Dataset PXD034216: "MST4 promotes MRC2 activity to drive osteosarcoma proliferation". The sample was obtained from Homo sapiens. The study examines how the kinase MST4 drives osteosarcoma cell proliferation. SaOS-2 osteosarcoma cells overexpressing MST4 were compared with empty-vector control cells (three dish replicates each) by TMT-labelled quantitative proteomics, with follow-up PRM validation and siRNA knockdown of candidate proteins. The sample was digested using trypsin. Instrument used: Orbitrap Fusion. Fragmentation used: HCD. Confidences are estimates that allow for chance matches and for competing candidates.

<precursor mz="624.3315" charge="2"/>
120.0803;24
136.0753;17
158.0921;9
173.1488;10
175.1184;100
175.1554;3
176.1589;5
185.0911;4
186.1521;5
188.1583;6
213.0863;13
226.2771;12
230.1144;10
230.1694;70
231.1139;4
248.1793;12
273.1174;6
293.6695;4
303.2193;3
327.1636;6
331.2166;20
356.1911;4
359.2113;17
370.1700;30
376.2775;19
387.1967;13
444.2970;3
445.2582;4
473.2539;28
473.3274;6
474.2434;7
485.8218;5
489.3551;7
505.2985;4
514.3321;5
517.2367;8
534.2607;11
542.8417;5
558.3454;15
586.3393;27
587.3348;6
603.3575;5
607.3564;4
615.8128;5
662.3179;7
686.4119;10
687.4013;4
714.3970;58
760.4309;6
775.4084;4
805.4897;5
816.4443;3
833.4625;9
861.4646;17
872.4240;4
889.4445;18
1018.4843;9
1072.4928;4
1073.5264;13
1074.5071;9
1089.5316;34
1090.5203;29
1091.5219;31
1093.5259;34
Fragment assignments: 175.12 is y1, 387.20 is y3, 534.26 is y4, 662.32 is y5, 775.41 is y6, 889.44 is y7, 359.21 is b1, 473.25 is b2, 586.34 is b3, 714.40 is b4, 861.46 is b5, 1073.53 is b7, 158.09 is y1-NH3, 273.12 is y2-NH3, 370.17 is y3-NH3, 517.24 is y4-NH3, 872.42 is y7-NH3, 331.22 is a1, 445.26 is a2, 558.35 is a3, 833.46 is a5, 615.81 is precursor-NH3 2+, 185.09 is internal PD-CO, 213.09 is internal PD, 356.19 is internal NLQ, 120.08 is imm(F), 230.17 is cleaved tag
Leading candidate: (+229.16)-ENLQFPDR
Estimated confidence: 0.99
Mods: a TMT 6/10/11-plex tag on the N-terminus
Molecular formula: C52[13C]4H87N14[15N]O17
Calculated monoisotopic mass: 1246.6509 Da
Mass error: -2.0 ppm
Intensity explained: 61%
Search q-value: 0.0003